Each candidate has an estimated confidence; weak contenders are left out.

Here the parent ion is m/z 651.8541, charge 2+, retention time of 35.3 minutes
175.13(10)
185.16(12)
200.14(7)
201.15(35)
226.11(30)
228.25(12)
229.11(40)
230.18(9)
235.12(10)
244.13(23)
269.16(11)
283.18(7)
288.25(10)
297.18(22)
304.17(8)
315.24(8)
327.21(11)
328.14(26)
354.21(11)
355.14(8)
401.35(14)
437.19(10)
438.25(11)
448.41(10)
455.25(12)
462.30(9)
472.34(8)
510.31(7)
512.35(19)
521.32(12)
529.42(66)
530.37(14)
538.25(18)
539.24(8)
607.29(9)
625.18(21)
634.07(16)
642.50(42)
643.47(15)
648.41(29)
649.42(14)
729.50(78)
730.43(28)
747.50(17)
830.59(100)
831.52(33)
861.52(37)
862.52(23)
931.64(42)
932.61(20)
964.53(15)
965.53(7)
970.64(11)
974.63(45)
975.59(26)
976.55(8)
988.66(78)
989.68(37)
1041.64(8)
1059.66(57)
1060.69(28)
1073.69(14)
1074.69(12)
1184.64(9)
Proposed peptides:
* ENAGTTSLGALLR [firm]
Chemical formula: C54H95N17O20; Error: -0.2 ppm; Bond coverage: 11 of 12; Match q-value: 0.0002; Neutral mass: 1301.694 Da; Residues the ladder does not order: E1-N2
Peaks accounted for:
830.59 → y8
729.50 → y7
988.66 → y10
529.42 → y5
1059.66 → y11
931.64 → y9
642.50 → y6
989.68 → y10 iso1
226.11 → b2-H2O
1060.69 → y11 iso1
730.43 → y7 iso1
244.13 → b2
297.18 → b3-H2O
932.61 → y9 iso1
512.35 → y5-NH3
643.47 → y6 iso1
530.37 → y5 iso1
401.35 → y3
455.25 → b5-H2O
970.64 → y10-H2O
354.21 → b4-H2O
175.13 → y1
288.25 → y2
472.34 → y4
1041.64 → y11-H2O
315.24 → b3

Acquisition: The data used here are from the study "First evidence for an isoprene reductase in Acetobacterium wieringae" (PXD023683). The sample: organism: enrichment culture (Acetobacterium wieringae and Comamonas sp.); material: cells; medium: H2/bicarbonate minimal medium; treatment: no isoprene; time: 10 days. The proteins underwent trypsin digestion. The mass spectrometer used was Orbitrap Fusion Lumos, with HCD as the fragmentation method. Fragments were measured at unit resolution, so match them within 0.5 m/z.